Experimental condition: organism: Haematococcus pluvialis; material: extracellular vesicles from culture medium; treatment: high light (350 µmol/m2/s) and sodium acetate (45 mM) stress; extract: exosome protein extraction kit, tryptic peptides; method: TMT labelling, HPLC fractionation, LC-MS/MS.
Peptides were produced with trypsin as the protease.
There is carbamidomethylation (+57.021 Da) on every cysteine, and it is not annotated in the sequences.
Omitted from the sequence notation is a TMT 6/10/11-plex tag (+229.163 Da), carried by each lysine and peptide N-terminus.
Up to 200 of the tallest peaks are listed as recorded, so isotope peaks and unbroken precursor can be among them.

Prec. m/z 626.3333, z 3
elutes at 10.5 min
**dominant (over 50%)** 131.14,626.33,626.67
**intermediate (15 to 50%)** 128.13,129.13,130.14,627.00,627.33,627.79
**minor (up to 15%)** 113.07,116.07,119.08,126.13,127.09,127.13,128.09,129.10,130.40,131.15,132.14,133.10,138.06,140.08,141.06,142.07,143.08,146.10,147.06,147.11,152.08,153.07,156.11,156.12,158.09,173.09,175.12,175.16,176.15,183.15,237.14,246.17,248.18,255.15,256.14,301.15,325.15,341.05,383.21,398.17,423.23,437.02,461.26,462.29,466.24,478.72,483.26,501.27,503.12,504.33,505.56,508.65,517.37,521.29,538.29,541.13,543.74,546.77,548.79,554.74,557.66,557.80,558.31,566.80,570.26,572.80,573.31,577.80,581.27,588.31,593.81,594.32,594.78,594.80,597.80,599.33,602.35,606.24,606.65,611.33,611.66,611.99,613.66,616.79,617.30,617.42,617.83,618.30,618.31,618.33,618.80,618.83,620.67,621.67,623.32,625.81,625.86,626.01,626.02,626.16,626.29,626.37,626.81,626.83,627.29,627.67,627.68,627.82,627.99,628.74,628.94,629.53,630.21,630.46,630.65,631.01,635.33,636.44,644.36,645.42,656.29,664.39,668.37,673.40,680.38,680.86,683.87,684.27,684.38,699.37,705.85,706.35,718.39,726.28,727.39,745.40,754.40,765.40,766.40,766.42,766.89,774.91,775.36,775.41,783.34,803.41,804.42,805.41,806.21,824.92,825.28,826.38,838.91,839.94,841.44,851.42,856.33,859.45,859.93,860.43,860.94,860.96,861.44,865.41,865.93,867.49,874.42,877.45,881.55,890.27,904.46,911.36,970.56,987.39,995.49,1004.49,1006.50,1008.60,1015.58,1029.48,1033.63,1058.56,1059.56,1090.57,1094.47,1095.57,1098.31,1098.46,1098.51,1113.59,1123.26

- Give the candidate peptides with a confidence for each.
  NTQATGGPRPGQPGGPR, probability 0.99

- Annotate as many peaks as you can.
  reporter (126.13); reporter (127.13); reporter (128.13); reporter (129.13); reporter (130.14); reporter (131.14); reporter (131.15); y1-NH3 (158.09); y1 (175.12); y2-NH3 (255.15); internal TQA (301.15); y8^2+ (383.21); y9^2+ (461.26); y5-NH3 (466.24); y5 (483.26); y10-NH3^2+ (501.27); y11^2+ (538.29); y12^2+ (566.80); y6 (611.33); p-NH3^3+ (620.67); p^3+ (626.33); p^3+ isotope (626.67); p^3+ 2nd isotope (627.00); p^3+ 3rd isotope (627.33); b4 (644.36); b5-H2O (727.39); b5 (745.40); y8 (765.40); b14^2+ (774.91); b14^2+ isotope (775.41); b15^2+ (803.41); b7-H2O (841.44); b7 (859.45); y9-NH3 (904.46); y11-NH3 (1058.56); b9-NH3 (1095.57)

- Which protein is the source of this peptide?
  RRM domain-containing protein (HaLaN_06825, A0A699Z772, Haematococcus lacustris), residues 22 to 38.

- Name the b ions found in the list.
  b4, b5, b7, b14 and b15.

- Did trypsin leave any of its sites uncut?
  No.

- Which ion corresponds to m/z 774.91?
  For m/z 774.91, the assignment is b14^2+: the first 14 residues (NTQATGGPRPGQPG), charge 2+.